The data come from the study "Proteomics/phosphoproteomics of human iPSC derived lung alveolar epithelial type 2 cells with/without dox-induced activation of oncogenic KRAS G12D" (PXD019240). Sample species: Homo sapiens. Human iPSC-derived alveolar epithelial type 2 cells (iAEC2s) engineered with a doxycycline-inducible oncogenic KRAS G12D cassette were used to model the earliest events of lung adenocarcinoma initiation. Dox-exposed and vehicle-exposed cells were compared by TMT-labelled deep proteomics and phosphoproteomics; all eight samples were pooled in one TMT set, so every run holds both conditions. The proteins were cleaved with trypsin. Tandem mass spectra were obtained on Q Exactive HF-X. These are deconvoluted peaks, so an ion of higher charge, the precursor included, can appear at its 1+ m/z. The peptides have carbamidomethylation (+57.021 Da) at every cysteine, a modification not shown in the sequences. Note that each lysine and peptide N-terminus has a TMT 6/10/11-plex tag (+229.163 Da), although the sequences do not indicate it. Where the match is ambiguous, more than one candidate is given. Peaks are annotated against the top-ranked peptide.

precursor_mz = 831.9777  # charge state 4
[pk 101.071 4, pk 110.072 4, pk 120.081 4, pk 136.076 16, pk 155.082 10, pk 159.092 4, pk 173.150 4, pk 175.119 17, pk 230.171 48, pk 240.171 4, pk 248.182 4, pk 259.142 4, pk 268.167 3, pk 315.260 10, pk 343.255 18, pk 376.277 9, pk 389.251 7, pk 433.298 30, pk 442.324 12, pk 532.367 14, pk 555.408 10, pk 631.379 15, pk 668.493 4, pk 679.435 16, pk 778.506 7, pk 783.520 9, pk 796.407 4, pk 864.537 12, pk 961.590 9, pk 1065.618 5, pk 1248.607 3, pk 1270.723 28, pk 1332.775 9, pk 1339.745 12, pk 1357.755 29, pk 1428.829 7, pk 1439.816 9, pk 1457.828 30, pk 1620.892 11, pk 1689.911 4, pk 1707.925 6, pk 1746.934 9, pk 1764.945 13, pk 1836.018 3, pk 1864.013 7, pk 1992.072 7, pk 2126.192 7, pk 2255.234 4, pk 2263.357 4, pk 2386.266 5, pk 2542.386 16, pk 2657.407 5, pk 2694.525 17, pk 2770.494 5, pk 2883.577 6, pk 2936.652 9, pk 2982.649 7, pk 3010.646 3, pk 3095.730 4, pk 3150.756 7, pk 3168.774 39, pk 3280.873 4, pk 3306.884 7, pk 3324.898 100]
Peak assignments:
101.071: immonium Q
136.076: immonium Y
175.119: y1
230.171: cleaved tag
259.142: y2-NH3
315.260: a1
343.255: b1
389.251: y3
442.324: b2
555.408: b3
631.379: y5
668.493: b4
783.520: b5
1248.607: y11
2126.192: y14
2255.234: y15
2263.357: b14
2542.386: y18
2657.407: y19
2694.525: b18
2770.494: y20
2883.577: y21
2936.652: b20
2982.649: y22
3324.898: precursor
Assignment: IVLLDSSLEYKKGESQTDIEITR
Probability correct: 99%
Precursor error: +0.6 ppm
Organism: Homo sapiens
Precursor neutral mass: 3323.882 Da
Order taken from the database: S6-L8, Y10-K12, G13-E14, S15-D18, I19-E20, I21-T22